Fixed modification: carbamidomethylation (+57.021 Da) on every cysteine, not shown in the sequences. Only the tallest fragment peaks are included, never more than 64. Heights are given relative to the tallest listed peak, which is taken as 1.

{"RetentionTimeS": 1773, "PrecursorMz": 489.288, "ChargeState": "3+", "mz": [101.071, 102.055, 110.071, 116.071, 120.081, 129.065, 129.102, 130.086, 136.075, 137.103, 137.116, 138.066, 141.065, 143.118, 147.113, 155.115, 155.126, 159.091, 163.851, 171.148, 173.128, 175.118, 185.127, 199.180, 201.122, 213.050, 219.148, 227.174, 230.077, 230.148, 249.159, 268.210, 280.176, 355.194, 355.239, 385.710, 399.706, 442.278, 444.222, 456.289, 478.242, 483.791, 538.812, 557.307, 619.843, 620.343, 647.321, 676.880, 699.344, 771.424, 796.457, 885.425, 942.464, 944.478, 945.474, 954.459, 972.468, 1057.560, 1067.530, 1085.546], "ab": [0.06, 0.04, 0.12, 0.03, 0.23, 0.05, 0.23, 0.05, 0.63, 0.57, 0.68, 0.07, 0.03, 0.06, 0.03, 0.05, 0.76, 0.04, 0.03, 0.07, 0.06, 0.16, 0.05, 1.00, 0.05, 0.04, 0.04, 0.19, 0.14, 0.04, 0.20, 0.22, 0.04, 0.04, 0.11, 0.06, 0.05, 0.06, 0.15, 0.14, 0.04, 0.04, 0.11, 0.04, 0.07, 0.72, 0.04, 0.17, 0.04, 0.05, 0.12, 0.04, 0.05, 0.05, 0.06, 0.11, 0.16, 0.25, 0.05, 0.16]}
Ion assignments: {"y1 +K(+8)": 155.126, "y2 +L": 268.210, "y3 +S": 355.239, "y4 +S": 442.278, "y8": 796.457, "y10^2 +NR(+10)": 538.812, "y11^2 +Y": 620.343, "y12^2 +L": 676.880, "b2 +LL": 227.174, "y1-H2O": 137.116, "a2": 199.180, "internal TV-CO": 173.128, "internal TV": 201.122, "internal PGTV": 355.194, "internal YNR(+10)": 444.222, "internal LYNR(+10)": 557.307, "imm(Y)": 136.075}
First choice: LLYNR(+10)PGTVSSLK(+8) [firm]
Elemental formula: C53[13C]12H110N12[15N]6O19
Intensity explained: 57%
Cleavages seen: 8 of 12
Protein's organism: Homo sapiens
Order not shown by the fragments: N4-R5, P6-V9

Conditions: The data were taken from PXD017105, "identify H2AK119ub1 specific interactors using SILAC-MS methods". Biological source: Homo sapiens. Digestion of the proteins employed trypsin. The spectra come from Q Exactive, and fragmentation was by HCD.